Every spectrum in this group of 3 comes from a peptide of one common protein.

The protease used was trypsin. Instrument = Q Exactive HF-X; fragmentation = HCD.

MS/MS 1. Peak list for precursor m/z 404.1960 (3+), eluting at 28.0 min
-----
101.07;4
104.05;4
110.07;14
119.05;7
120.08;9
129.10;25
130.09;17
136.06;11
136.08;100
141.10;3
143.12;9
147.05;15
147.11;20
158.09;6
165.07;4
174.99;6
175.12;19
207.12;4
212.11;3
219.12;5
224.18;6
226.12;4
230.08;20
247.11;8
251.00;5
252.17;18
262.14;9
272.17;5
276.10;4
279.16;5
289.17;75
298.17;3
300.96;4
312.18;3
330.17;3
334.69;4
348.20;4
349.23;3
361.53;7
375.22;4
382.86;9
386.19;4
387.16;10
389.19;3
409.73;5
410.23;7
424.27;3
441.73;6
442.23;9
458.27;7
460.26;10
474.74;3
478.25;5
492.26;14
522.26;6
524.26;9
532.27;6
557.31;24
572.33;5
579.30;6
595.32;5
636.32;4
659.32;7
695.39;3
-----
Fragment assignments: 147.11 is y1 +K, 262.14 is y2 +D, 375.22 is y3 +I, 522.26 is y4 +M[Oxidation], 659.32 is y5 +H, 330.17 is y5++, 524.26 is y8++ +M[Oxidation]QL, 129.10 is y1-H2O, 130.09 is y1-NH3, 458.27 is y4-CH4SO, 595.32 is y5-CH4SO, 298.17 is y5-CH4SO++, 441.73 is y7-H2O++, 442.23 is y7-NH3++, 492.26 is y8-CH4SO++, 247.11 is b2-CH4SO, 382.86 is precursor-CH4SO+++, 389.19 is int. M[Oxidation]QL, 101.07 is immonium Q, 104.05 is immonium M, 110.07 is immonium H, 136.08 is immonium Y
Suggested sequence: YM[Oxidation]QLHM[Oxidation]IDK
ID confidence: confident
Other candidates: none close

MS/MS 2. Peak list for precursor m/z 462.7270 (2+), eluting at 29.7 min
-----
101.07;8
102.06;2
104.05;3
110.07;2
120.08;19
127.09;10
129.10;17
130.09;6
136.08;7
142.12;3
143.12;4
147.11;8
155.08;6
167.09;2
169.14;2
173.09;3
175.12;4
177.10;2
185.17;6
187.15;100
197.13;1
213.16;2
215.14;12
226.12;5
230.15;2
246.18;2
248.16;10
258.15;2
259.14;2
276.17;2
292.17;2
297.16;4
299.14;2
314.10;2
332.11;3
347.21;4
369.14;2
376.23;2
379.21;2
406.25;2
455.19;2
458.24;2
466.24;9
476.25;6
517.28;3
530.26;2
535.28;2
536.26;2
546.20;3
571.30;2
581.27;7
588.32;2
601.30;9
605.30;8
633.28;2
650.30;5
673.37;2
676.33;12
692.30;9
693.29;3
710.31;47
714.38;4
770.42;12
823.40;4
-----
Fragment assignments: 147.11 is y1 +K, 248.16 is y2 +T, 379.21 is y3 +M, 466.24 is y4 +S, 581.27 is y5 +D, 710.31 is y6 +E, 823.40 is y7 +I, 215.14 is b2 +TI, 129.10 is y1-H2O, 130.09 is y1-NH3, 230.15 is y2-H2O, 692.30 is y6-H2O, 693.29 is y6-NH3, 197.13 is b2-H2O, 187.15 is a2, 314.10 is int. EDS-H2O, 332.11 is int. EDS, 102.06 is immonium E, 104.05 is immonium M
Suggested sequence: TIEDSMTK
ID confidence: confident
Other candidates: none close

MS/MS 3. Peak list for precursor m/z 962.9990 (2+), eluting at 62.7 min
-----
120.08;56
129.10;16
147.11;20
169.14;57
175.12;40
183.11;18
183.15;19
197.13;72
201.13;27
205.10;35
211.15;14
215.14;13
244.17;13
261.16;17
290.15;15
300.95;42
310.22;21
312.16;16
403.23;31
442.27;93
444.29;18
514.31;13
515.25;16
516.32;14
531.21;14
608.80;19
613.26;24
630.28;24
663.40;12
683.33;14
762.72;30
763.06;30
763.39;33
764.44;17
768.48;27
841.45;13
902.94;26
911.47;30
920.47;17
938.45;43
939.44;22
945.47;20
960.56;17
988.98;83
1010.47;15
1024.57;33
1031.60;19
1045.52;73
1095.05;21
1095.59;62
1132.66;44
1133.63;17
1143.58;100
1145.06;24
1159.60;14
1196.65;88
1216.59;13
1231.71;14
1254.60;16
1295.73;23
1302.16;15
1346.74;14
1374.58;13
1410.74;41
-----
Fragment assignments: 175.12 is y1 +R, 290.15 is y2 +D, 403.23 is y3 +L, 516.32 is y4 +I, 663.40 is y5 +F, 764.44 is y6 +T, 911.47 is y7 +M[Oxidation], 1024.57 is y8 +I, 1095.59 is y9 +A, 1196.65 is y10 +T, 1295.73 is y11 +V, 1410.74 is y12 +D, 201.13 is b2 +VT, 515.25 is b5 +ENA, 630.28 is b6 +D, 960.56 is y8-CH4SO, 1031.60 is y9-CH4SO, 1132.66 is y10-CH4SO, 183.11 is b2-H2O, 312.16 is b3-H2O, 613.26 is b6-NH3, 120.08 is immonium F
Suggested sequence: VTENADVTAIM[Oxidation]TFILDR
ID confidence: confident
Other candidates: none close

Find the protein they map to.
Glycine--tRNA ligase beta subunit (glyS, A0ABS7V3V9, Leuconostoc gelidum).

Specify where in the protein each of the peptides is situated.
TIEDSMTK (338-345), VTENADVTAIMTFILDR (514-530), YMQLHMIDK (664-672).

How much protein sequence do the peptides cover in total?
The covered part amounts to 34 of 686 residues (5%).